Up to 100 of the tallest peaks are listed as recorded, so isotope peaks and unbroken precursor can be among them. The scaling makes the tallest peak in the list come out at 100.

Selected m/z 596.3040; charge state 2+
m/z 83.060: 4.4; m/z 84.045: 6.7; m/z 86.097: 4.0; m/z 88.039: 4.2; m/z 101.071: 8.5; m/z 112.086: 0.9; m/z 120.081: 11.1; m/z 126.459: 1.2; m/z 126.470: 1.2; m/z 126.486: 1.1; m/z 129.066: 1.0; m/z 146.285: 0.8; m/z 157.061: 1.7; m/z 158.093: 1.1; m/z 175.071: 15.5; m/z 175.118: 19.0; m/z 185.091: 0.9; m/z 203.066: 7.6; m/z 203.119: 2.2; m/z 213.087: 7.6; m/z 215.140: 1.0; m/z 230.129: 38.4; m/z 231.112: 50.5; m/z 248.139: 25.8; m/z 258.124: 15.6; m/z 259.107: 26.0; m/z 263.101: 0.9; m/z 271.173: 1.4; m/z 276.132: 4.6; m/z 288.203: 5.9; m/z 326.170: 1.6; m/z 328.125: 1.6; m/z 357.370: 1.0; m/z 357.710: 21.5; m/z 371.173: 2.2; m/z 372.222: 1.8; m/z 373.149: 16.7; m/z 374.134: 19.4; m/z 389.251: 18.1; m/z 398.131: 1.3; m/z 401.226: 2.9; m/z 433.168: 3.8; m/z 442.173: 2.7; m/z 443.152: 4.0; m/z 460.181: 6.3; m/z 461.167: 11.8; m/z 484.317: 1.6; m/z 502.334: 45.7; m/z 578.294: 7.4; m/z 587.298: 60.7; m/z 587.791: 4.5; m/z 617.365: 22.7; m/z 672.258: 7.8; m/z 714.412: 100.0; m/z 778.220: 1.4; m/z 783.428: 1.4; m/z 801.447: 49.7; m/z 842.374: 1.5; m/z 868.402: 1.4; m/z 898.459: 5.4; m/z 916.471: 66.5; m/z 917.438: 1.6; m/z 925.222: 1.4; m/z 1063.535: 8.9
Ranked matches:
#1 QFDSPDLTLR 0.99
Modifications: none; Elemental formula: C52H82N14O18; Calculated monoisotopic mass: 1190.5932 Da; Share of listed intensity explained: 83%; Bonds covered: 9 of 9; Protein: Response regulatory domain-containing protein (SMACR_06822, A0A8S8ZIA0); Order taken from the database: none
Ion assignments:
y6+	714.412
y8+	916.471
precursor-H2O++	587.298
y7+	801.447
y4+	502.334
b2-NH3+	259.107
a2+	248.139
y5+	617.365
y6++	357.710
b3-NH3+	374.134
y1+	175.118
y3+	389.251
b3-H2O+	373.149
b2-H2O+	258.124
internal DS-CO	175.071
b4-NH3+	461.167
immonium F	120.081
y9+	1063.535
a1+	101.071
b6-H2O+	672.258
internal PD	213.087
internal DS	203.066
immonium Q-NH3	84.045
b4-H2O+	460.181
y2+	288.203
y8-H2O+	898.459
b2+	276.132
precursor-NH3++	587.791
immonium D	88.039
immonium L/I	86.097
y7++	401.226
y3-NH3+	372.222
internal PDL	326.170
y2-NH3+	271.173
y7-H2O+	783.428
y1-NH3+	158.093
internal LT	215.140
immonium R-NH3	112.086
internal SP	185.091
internal FD	263.101

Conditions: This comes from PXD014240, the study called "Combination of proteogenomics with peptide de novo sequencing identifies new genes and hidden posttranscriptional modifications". Organism of origin: Sordaria macrospora. Conditions of this sample: strain: R19027 (wild type); genotype: wild type; genome: PRJNA391581; material: mycelium; time: 7 days; medium: BMM liquid medium; method: trypsin digestion, pH 8. Protease used: trypsin.